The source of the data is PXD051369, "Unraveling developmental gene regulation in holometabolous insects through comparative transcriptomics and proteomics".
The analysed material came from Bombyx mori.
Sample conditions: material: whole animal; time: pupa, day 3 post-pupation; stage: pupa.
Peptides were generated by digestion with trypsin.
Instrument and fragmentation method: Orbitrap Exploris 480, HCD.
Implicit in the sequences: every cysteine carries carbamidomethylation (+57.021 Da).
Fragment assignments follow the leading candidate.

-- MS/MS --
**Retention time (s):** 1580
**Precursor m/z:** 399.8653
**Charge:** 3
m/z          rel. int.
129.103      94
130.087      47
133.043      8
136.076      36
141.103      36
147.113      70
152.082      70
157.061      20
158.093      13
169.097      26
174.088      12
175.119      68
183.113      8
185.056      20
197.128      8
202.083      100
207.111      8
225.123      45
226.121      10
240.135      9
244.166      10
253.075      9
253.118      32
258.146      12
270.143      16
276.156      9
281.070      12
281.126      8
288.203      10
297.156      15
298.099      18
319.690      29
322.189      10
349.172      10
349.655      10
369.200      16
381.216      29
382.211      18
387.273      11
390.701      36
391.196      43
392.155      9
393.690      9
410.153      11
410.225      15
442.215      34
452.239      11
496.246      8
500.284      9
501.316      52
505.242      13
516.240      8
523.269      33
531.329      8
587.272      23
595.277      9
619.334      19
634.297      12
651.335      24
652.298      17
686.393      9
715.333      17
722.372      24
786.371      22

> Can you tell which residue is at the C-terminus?
Residue: arginine (R).

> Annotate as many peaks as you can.
175.119: y(1)+ | 369.200: y(3)+ | 516.240: y(4)+ | 587.272: y(5)+ | 715.333: y(6)+ | 786.371: y(7)+ | 393.690: y(7)++ | 442.215: y(8)++ | 202.083: b(2)+ | 158.093: y(1)-NH3+ | 452.239: y(4)-CH4SO+ | 651.335: y(6)-CH4SO+ | 349.655: y(6)-NH3++ | 722.372: y(7)-CH4SO+ | 185.056: b(2)-NH3+ | 297.156: b(3)-H2O+ | 174.088: a(2)+

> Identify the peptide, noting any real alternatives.
- SNLPAQAM(ox)GHR - 0.99

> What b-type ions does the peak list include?
b2.

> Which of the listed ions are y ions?
y1, y3, y4, y5, y6, y7 and y8.